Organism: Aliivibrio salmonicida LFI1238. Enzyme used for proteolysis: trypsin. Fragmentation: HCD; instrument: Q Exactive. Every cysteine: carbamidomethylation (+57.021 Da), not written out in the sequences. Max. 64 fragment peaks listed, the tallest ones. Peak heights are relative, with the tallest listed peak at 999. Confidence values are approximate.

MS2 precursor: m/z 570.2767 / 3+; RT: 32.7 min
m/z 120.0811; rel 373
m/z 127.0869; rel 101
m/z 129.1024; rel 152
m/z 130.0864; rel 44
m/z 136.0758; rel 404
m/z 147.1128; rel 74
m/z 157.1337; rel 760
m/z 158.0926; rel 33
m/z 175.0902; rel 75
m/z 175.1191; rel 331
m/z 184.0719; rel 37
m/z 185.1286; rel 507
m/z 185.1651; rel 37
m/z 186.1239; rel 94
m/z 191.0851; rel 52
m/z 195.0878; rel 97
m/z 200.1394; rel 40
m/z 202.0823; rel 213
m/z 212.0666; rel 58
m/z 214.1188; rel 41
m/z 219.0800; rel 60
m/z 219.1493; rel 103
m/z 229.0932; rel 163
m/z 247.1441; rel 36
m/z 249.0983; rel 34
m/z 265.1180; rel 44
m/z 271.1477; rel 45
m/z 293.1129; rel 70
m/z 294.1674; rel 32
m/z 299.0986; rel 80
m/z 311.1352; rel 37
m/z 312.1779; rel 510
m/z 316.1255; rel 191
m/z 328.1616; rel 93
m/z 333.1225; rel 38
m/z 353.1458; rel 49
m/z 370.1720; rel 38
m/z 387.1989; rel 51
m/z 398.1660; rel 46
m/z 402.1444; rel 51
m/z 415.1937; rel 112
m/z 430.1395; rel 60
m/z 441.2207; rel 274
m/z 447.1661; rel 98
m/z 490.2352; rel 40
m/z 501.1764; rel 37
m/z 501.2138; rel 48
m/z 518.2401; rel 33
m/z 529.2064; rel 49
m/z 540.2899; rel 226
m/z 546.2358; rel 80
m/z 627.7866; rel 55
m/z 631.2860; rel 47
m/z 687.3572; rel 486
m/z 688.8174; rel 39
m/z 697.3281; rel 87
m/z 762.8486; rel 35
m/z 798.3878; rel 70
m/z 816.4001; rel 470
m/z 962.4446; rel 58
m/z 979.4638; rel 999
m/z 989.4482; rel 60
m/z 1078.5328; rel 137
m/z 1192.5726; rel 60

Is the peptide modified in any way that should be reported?
No, none to report.

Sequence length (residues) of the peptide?
14 residues long.

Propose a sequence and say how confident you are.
{"LAMSNNVYEFVEHR": 0.99}

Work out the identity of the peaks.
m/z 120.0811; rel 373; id immonium F
m/z 127.0869; rel 101; id ?
m/z 129.1024; rel 152; id ?
m/z 130.0864; rel 44; id ?
m/z 136.0758; rel 404; id immonium Y
m/z 147.1128; rel 74; id ?
m/z 157.1337; rel 760; id a2
m/z 158.0926; rel 33; id y1-NH3
m/z 175.0902; rel 75; id ?
m/z 175.1191; rel 331; id y1
m/z 184.0719; rel 37; id int. SN-H2O
m/z 185.1286; rel 507; id b2
m/z 185.1651; rel 37; id ?
m/z 186.1239; rel 94; id int. NV-CO
m/z 191.0851; rel 52; id int. MS-CO
m/z 195.0878; rel 97; id ?
m/z 200.1394; rel 40; id ?
m/z 202.0823; rel 213; id int. SN
m/z 212.0666; rel 58; id ?
m/z 214.1188; rel 41; id int. NV
m/z 219.0800; rel 60; id int. MS
m/z 219.1493; rel 103; id int. FV-CO
m/z 229.0932; rel 163; id int. NN
m/z 247.1441; rel 36; id int. FV
m/z 249.0983; rel 34; id ?
m/z 265.1180; rel 44; id int. YE-CO
m/z 271.1477; rel 45; id ?
m/z 293.1129; rel 70; id int. YE
m/z 294.1674; rel 32; id y2-H2O
m/z 299.0986; rel 80; id ?
m/z 311.1352; rel 37; id ?
m/z 312.1779; rel 510; id y2
m/z 316.1255; rel 191; id int. SNN
m/z 328.1616; rel 93; id int. NNV
m/z 333.1225; rel 38; id int. MSN
m/z 353.1458; rel 49; id ?
m/z 370.1720; rel 38; id ?
m/z 387.1989; rel 51; id ?
m/z 398.1660; rel 46; id ?
m/z 402.1444; rel 51; id ?
m/z 415.1937; rel 112; id int. SNNV
m/z 430.1395; rel 60; id ?
m/z 441.2207; rel 274; id y3
m/z 447.1661; rel 98; id int. MSNN
m/z 490.2352; rel 40; id y7++
m/z 501.1764; rel 37; id ?
m/z 501.2138; rel 48; id ?
m/z 518.2401; rel 33; id ?
m/z 529.2064; rel 49; id ?
m/z 540.2899; rel 226; id y4
m/z 546.2358; rel 80; id ?
m/z 627.7866; rel 55; id ?
m/z 631.2860; rel 47; id b6
m/z 687.3572; rel 486; id y5
m/z 688.8174; rel 39; id y11-NH3++
m/z 697.3281; rel 87; id y11++
m/z 762.8486; rel 35; id y12++
m/z 798.3878; rel 70; id y6-H2O
m/z 816.4001; rel 470; id y6
m/z 962.4446; rel 58; id y7-NH3
m/z 979.4638; rel 999; id y7
m/z 989.4482; rel 60; id ?
m/z 1078.5328; rel 137; id y8
m/z 1192.5726; rel 60; id y9

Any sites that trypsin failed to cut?
It has none.

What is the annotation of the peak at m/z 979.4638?
Assignment for m/z 979.4638: y7, i.e. the last 7 residues (YEFVEHR), charge 1+.

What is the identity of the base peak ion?
That's y7 at m/z 979.4638, in other words the last 7 residues (YEFVEHR), charge 1+.